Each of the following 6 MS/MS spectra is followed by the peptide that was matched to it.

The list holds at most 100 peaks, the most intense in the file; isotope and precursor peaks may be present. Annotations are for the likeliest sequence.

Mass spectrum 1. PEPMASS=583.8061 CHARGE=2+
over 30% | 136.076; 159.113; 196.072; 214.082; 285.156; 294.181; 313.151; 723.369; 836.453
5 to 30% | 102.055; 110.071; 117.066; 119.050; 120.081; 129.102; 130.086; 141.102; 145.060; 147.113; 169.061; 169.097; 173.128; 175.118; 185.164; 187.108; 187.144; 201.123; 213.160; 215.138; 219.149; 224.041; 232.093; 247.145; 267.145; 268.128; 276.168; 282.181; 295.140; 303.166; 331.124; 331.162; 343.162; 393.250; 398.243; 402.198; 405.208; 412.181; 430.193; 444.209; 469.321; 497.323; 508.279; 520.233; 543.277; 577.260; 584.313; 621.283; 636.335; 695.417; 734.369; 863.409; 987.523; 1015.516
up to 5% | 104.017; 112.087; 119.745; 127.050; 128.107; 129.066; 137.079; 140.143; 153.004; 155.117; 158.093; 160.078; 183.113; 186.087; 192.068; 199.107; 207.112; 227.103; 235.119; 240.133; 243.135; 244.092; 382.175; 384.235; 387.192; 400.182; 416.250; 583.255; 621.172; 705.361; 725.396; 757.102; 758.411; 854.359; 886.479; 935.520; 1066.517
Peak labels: 147.113 -> y1, 294.181 -> y2, 393.250 -> y3, 508.279 -> y4, 636.335 -> y6, 723.369 -> y7, 836.453 -> y8, 935.520 -> y9, 145.060 -> b2, 232.093 -> b3, 331.162 -> b4, 129.102 -> y1-H2O, 130.086 -> y1-NH3, 705.361 -> y7-H2O, 127.050 -> b2-H2O, 214.082 -> b3-H2O, 313.151 -> b4-H2O, 117.066 -> a2, 303.166 -> a4, 129.066 -> int GA, 159.113 -> int SV-CO, 169.097 -> int SV-H2O, 173.128 -> int IS-CO, 183.113 -> int IS-H2O, 185.164 -> int VI-CO, 187.108 -> int SV, 201.123 -> int IS, 213.160 -> int VI, 219.149 -> int VF-CO, 244.092 -> int GAD, 247.145 -> int VF, 331.124 -> int SGAD, 343.162 -> int GADV, 120.081 -> F immonium
Peptide call: GSSVISGADVFK
Estimated confidence: 99%
Mass error: -0.2 ppm
Bond coverage: 9 of 11
Precursor neutral mass: 1165.598 Da

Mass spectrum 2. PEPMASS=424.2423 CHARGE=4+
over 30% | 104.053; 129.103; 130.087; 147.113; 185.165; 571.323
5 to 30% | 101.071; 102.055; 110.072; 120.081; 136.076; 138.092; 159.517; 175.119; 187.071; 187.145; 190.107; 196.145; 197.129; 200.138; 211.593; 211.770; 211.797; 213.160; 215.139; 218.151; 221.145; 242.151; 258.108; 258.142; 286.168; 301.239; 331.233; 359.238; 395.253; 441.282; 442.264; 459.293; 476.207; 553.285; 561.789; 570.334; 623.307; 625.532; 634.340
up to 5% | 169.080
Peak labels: 147.113 -> y1, 218.151 -> y2, 331.233 -> y3, 459.293 -> y4, 623.307 -> b5, 561.789 -> b9^2, 129.103 -> y1-H2O, 130.087 -> y1-NH3, 200.138 -> y2-H2O, 441.282 -> y4-H2O, 442.264 -> y4-NH3, 553.285 -> b9-NH3^2, 101.071 -> Q immonium, 102.055 -> E immonium, 110.072 -> H immonium
Peptide call: KVEEHKEELIQLAK
Estimated confidence: 90%
Mass error: -0.6 ppm
Bond coverage: 6 of 13
Precursor neutral mass: 1692.940 Da

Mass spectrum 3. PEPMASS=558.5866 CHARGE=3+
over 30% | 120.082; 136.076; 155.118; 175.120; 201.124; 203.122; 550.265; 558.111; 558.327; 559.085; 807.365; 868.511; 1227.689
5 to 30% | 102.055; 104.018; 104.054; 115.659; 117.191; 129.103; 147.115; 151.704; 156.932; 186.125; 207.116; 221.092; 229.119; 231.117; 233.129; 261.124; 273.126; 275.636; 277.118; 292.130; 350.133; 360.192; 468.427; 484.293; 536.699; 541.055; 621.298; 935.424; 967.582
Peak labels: 175.120 -> y1, 550.265 -> y4, 275.636 -> y4^2, 621.298 -> y5, 807.365 -> y7, 935.424 -> y8, 229.119 -> b2, 201.124 -> a2, 233.129 -> int PY-CO, 261.124 -> int PY, 277.118 -> int FE, 292.130 -> int YQ, 102.055 -> E immonium, 120.082 -> F immonium, 136.076 -> Y immonium
Peptide call: DIFEAYQGEAPYDR
Estimated confidence: 90%
Mass error: +0.6 ppm
Bond coverage: 6 of 13
Precursor neutral mass: 1672.738 Da

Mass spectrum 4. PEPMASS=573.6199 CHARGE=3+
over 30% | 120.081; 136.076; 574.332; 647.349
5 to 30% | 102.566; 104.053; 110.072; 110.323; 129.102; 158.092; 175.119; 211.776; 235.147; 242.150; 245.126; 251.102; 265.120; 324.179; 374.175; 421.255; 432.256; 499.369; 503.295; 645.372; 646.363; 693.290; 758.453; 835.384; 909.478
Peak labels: 175.119 -> y1, 421.255 -> y3, 647.349 -> y5, 324.179 -> y5^2, 909.478 -> y7, 158.092 -> y1-NH3, 693.290 -> b6-H2O, 265.120 -> a2, 251.102 -> int YS, 104.053 -> M immonium, 120.081 -> F immonium, 136.076 -> Y immonium
Peptide call: EYSSMIVYVPEFVR
Estimated confidence: 90%
Mass error: -0.4 ppm
Bond coverage: 4 of 13
Precursor neutral mass: 1717.838 Da

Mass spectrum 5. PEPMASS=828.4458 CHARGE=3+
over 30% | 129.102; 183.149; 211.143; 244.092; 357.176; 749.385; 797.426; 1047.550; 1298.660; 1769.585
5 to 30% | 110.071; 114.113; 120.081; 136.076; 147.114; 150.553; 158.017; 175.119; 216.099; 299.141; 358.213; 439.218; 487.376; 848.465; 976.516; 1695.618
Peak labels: 175.119 -> y1, 749.385 -> y7, 848.465 -> y8, 976.516 -> y9, 1047.550 -> y10, 211.143 -> b2, 183.149 -> a2, 216.099 -> int QS, 358.213 -> int PIF, 110.071 -> H immonium, 120.081 -> F immonium
Peptide call: IPIFGVC[+71.0371]LGHQSIAQVFGGDVVR
Estimated confidence: 90%
Precursor neutral mass: 2482.316 Da

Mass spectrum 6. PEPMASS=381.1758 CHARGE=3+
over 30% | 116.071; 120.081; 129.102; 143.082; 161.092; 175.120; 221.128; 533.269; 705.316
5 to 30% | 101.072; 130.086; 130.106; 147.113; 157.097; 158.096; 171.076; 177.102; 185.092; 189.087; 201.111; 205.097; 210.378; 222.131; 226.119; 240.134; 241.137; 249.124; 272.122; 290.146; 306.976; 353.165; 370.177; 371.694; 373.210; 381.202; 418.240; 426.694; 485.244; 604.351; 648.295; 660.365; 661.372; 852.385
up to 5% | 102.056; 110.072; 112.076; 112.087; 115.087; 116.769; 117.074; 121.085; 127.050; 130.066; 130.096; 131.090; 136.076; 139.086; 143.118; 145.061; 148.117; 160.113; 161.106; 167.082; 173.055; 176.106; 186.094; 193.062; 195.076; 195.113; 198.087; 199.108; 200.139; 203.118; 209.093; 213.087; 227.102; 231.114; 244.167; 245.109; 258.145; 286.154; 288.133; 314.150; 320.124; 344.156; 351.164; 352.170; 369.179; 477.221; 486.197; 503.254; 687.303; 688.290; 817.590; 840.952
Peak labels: 175.120 -> y1, 290.146 -> y2, 418.240 -> y3, 533.269 -> y4, 648.295 -> y5, 705.316 -> y6, 353.165 -> y6^2, 477.221 -> y8^2, 189.087 -> b2, 852.385 -> b8, 426.694 -> b8^2, 201.111 -> y3-NH3^2, 687.303 -> y6-H2O, 688.290 -> y6-NH3, 344.156 -> y6-H2O^2, 171.076 -> b2-H2O, 272.122 -> b3-H2O, 161.092 -> a2, 145.061 -> int GD-CO, 173.055 -> int GD, 177.102 -> int FG-CO, 205.097 -> int FG, 221.128 -> int TF-CO, 231.114 -> int TF-H2O, 249.124 -> int TF, 320.124 -> int FGD, 112.087 -> R-NH3 immonium, 120.081 -> F immonium, 121.085 -> F immonium M+1, 222.131 -> int TF-CO M+1
Peptide call: STTFGDDKDR
Estimated confidence: 99%
Mass error: +0.7 ppm
Bond coverage: 7 of 9
Precursor neutral mass: 1140.506 Da

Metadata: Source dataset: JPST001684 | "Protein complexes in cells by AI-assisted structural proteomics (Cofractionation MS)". The sample is from Bacillus subtilis subsp. subtilis str. 168. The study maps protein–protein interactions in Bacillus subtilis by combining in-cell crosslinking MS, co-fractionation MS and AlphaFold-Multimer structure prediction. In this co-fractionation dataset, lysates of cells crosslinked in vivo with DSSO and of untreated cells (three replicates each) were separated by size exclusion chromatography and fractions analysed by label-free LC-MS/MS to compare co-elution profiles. The digest was prepared with trypsin. Mass spectrometer: Q Exactive.